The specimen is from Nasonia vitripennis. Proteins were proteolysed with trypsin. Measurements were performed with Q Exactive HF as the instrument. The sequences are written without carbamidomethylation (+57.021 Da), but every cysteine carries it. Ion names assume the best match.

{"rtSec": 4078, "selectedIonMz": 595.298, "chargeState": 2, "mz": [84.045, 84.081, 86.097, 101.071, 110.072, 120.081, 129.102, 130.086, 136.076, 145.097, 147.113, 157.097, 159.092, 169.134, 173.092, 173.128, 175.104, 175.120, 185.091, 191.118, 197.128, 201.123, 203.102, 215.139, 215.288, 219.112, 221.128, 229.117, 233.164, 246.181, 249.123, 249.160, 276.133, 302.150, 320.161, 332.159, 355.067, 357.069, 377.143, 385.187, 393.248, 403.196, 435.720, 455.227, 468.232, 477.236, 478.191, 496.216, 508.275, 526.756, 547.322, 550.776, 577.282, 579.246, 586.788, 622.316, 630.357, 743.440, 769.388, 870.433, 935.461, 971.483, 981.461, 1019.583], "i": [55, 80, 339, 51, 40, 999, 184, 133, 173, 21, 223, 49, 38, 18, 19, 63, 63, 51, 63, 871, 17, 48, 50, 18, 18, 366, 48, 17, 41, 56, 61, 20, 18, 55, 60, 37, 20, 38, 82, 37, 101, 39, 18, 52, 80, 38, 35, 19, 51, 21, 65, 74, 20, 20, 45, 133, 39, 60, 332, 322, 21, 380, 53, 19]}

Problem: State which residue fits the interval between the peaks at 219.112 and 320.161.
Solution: The residue mass of threonine (T) is 101.048, which matches the gap of 101.049.

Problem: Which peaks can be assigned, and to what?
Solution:
120.081 immonium F
191.118 a_2
971.483 y_8
219.112 b_2
769.388 y_6
870.433 y_7
147.113 y_1
129.102 y_1-H2O
622.316 y_5
130.086 y_1-NH3
393.248 y_3
377.143 FND internal
84.081 immonium K-NH3
550.776 y_9-H2O(2+)
185.091 TT-H2O internal
249.123 FT internal
320.161 b_3
246.181 y_2
302.150 b_3-H2O
508.275 y_4
203.102 TT internal
221.128 FT-CO internal
586.788 parent-NH3(2+)
403.196 b_4-H2O
477.236 y_8-H2O(2+)
478.191 TFND internal
435.720 y_7(2+)

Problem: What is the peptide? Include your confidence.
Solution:
1. AFTTFNDFVK	0.99

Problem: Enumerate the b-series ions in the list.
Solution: b2 and b3.

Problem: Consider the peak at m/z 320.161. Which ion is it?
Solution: Ion: b_3. m/z: 320.161. Corresponds to the first 3 residues (AFT), charge 1+.

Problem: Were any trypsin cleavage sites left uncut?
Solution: Missed cleavages: none.

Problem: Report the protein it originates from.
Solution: Uncharacterized protein (103315534, A0A7M7QJW6), residues 331 to 340.